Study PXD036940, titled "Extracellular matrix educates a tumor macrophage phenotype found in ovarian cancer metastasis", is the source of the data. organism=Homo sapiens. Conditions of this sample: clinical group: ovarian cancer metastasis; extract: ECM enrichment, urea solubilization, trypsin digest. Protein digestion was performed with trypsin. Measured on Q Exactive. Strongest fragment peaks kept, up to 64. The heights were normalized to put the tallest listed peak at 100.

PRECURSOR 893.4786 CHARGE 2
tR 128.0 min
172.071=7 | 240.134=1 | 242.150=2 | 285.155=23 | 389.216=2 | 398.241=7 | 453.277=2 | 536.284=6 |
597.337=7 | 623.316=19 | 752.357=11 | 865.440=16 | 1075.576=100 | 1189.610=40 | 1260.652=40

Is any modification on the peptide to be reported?
Yes, list carbamylation on the N-terminus.

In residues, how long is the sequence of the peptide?
Number of residues: 16.

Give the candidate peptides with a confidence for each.
(carb)-QLLQANPILESFGNAK
Estimated confidence: fairly high, 90%

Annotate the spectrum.
172.071 b(1) | 242.150 int(LQ) | 285.155 b(2) | 389.216 y(4) | 398.241 b(3) | 536.284 y(5) | 597.337 b(5) | 623.316 y(6) | 752.357 y(7) | 865.440 y(8) | 1075.576 y(10) | 1189.610 y(11) | 1260.652 y(12)

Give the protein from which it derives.
Myosin-10 (MYH10, P35580), residues 217 to 232.

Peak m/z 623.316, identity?
The annotation at m/z 623.316 is y(6), which stands for the last 6 residues (SFGNAK), charge 1+.

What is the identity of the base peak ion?
Ion y(10) is the peak at m/z 1075.576: the last 10 residues (PILESFGNAK), charge 1+.

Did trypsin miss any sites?
Missed sites: 0.